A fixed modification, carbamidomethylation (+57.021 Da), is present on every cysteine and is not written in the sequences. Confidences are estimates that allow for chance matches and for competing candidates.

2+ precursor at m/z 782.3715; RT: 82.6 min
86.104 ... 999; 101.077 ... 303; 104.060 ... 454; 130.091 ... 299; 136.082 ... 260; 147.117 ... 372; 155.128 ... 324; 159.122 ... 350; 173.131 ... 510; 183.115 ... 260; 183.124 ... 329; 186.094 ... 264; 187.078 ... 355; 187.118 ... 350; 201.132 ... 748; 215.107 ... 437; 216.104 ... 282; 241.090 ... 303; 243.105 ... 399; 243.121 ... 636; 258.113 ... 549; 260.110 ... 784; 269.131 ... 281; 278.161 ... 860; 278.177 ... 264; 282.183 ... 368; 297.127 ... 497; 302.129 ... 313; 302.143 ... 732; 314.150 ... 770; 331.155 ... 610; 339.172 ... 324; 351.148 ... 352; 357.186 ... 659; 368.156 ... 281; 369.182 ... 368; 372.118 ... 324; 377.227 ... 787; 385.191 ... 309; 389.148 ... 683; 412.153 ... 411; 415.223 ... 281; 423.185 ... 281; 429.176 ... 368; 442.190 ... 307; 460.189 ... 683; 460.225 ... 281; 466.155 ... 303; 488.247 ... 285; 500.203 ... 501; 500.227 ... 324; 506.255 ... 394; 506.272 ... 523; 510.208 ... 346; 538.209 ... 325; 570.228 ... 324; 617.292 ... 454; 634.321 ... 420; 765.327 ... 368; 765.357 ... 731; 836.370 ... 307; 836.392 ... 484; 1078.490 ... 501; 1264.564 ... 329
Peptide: LSVDANQAMQEVMK
Estimated confidence: firm
PTMs: none; Calculated mass: 1562.7433 Da; Mass error: -9.5 ppm; Explained intensity: 37%; Backbone bonds with an ion: 10 of 13; Order not shown by the fragments: L1-V3, N6-Q7
Peaks accounted for:
ion	m/z
y1-NH3	130.091
y1	147.117
a2	173.131
b2-H2O	183.115
y2	278.161
b3-H2O	282.183
internal ANQ	314.150
y3	377.227
internal ANQA	385.191
internal MQE	389.148
b4	415.223
internal DANQ	429.176
internal AMQE	460.189
y4-H2O	488.247
y4	506.272
y5-NH3	617.292
y5	634.321
y6	765.357
y7	836.392
y9	1078.490
y11	1264.564

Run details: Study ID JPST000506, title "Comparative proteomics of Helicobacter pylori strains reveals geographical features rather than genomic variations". Sample conditions: organism: Helicobacter pylori. Digestion enzyme: trypsin.